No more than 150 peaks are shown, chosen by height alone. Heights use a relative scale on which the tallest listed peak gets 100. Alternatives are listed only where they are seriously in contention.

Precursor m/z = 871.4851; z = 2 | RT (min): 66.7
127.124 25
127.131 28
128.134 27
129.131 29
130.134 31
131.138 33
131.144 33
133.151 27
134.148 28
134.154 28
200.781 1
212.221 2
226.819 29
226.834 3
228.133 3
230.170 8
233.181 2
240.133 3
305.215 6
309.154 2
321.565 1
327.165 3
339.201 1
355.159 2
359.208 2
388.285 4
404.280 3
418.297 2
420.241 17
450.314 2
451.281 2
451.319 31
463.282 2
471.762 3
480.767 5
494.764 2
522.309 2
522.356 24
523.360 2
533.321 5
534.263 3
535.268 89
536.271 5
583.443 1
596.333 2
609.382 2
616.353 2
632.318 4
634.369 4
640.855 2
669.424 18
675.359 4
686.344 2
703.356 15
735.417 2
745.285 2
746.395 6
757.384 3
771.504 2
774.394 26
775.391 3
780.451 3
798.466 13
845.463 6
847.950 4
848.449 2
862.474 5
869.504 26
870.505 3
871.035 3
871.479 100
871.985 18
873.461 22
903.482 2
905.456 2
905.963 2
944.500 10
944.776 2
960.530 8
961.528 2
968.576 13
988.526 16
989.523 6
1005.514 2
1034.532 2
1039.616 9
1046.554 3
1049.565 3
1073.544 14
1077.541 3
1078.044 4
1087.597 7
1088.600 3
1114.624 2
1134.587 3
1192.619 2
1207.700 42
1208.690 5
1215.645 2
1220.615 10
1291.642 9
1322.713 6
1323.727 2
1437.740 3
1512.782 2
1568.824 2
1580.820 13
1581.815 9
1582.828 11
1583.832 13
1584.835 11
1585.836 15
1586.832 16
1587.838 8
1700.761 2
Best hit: [TMTpro]-DDPAAVAEFAK[TMTpro], 99%
Molecular formula: C66[13C]14H126N14[15N]4O24 | Monoisotopic mass: 1740.9543 Da | Matched intensity: 73% | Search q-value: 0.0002 | Taxon: Bdellovibrio bacteriovorus | Observed mass: 1740.956 Da | Residues whose order the peaks leave open: none
Identified fragments:
ion	m/z
y1	451.319
y2	522.356
y3	669.424
y4	798.466
y5	869.504
y6	968.576
y7	1039.616
y9	1207.700
b1	420.241
b2	535.268
b3	632.318
b4	703.356
b5	774.394
b6	873.461
b7	944.500
b8	1073.544
b9	1220.615
b10	1291.642
y4-H2O	780.451
a4	675.359
a5	746.395
a6	845.463
a9	1192.619
p-H2O²⁺	862.474
p²⁺	871.479
internal PAA	240.133
internal PAAV	339.201
internal DPAA	355.159
intact tag	305.215
tag reporter	127.124
tag reporter	127.131
tag reporter	128.134
tag reporter	129.131
tag reporter	130.134
tag reporter	131.138
tag reporter	131.144
tag reporter	133.151
tag reporter	134.148
tag reporter	134.154
y2 M+1	523.360
b2 M+1	536.271
b5 M+1	775.391
y5 M+1	870.505
p²⁺ M+1	871.985

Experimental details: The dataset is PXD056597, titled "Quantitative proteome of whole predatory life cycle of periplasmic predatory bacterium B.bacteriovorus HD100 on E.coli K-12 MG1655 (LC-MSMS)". Organism(s): Bdellovibrio bacteriovorus HD100. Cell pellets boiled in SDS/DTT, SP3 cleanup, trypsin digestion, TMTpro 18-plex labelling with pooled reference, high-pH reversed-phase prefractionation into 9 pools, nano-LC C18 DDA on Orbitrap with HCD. Proteins were digested with trypsin. Instrument = Orbitrap Fusion Lumos.